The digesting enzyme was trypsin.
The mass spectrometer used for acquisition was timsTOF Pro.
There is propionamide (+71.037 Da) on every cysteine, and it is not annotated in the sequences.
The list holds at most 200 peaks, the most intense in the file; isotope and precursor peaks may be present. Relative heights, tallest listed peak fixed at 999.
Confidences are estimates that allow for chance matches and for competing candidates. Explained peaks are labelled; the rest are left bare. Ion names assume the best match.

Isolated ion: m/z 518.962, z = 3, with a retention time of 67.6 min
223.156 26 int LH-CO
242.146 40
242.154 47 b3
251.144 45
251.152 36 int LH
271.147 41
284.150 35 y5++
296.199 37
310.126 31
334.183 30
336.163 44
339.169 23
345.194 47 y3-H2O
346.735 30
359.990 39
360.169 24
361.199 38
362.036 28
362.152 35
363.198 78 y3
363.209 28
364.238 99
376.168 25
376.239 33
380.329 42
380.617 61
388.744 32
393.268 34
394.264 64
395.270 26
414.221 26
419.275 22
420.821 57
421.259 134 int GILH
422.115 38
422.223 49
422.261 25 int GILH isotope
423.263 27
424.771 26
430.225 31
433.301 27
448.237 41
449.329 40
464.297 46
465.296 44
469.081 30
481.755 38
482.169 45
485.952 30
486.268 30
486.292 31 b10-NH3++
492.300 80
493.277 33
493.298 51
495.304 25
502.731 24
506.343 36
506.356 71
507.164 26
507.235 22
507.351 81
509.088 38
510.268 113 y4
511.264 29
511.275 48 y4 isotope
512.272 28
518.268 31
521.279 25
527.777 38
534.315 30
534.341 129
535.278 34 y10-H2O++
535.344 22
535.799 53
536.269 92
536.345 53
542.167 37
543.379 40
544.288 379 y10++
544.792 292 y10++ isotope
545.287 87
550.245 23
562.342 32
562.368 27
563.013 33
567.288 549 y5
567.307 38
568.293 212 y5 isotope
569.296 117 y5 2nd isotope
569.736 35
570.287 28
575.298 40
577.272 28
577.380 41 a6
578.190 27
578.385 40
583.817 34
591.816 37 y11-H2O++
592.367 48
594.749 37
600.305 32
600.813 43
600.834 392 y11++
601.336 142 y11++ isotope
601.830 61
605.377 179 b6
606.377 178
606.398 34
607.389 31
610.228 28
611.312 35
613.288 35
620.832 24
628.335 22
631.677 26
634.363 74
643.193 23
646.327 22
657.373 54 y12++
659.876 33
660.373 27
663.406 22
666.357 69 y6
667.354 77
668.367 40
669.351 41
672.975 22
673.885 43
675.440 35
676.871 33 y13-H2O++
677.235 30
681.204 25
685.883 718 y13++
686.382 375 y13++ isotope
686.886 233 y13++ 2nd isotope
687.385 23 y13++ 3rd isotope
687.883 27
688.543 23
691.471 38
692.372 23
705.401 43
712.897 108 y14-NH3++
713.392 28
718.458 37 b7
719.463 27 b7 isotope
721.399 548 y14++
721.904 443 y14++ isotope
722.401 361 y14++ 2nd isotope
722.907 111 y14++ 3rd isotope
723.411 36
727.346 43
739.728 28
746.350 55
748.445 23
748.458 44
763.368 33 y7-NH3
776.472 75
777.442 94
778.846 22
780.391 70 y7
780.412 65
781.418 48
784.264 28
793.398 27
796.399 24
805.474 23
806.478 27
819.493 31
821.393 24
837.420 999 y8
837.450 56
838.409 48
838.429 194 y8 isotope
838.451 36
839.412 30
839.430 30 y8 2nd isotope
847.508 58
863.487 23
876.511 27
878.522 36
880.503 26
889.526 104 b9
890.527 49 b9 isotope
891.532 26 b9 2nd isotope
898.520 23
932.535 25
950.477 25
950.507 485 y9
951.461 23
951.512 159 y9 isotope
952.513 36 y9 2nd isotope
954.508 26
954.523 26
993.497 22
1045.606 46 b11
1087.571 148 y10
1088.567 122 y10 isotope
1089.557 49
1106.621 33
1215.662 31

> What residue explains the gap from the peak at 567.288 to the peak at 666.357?
The gap comes to 99.069. The residue that fits is valine (V), residue mass 99.068.

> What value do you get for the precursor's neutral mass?
The calculation (m/z − 1.00728) × 3 returns 1553.864 Da.

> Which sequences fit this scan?
LAGILHLGNVGFTSR
Match probability: 99%
Runners-up: none in contention

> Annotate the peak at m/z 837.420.
The peak at m/z 837.420 comes from y8, that is, the last 8 residues (GNVGFTSR), charge 1+.

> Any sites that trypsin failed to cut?
Zero missed sites.